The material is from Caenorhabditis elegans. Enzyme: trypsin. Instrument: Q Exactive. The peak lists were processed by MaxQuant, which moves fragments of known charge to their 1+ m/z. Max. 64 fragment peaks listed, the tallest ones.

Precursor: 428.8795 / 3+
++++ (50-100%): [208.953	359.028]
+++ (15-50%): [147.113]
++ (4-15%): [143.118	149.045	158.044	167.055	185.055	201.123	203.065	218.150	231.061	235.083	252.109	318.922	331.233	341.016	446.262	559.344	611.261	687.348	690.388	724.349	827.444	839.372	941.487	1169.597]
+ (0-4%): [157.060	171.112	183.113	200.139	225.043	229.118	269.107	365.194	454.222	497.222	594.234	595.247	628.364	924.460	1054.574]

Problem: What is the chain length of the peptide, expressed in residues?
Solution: Number of residues: 11.

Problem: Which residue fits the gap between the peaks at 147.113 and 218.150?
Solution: Difference 71.037, in line with alanine (A) (residue mass 71.037).

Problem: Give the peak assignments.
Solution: 147.113 y1, 200.139 y2-H2O, 201.123 y2-NH3, 203.065 a2, 218.150 y2, 231.061 b2, 331.233 y3, 365.194 INH internal, 446.262 y4, 559.344 y5, 595.247 b5, 690.388 y6, 827.444 y7, 839.372 b7, 924.460 y8-NH3, 941.487 y8, 1054.574 y9, 1169.597 y10

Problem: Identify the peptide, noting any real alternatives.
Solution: N(deam)DINHMIDIAK
Conf.: confident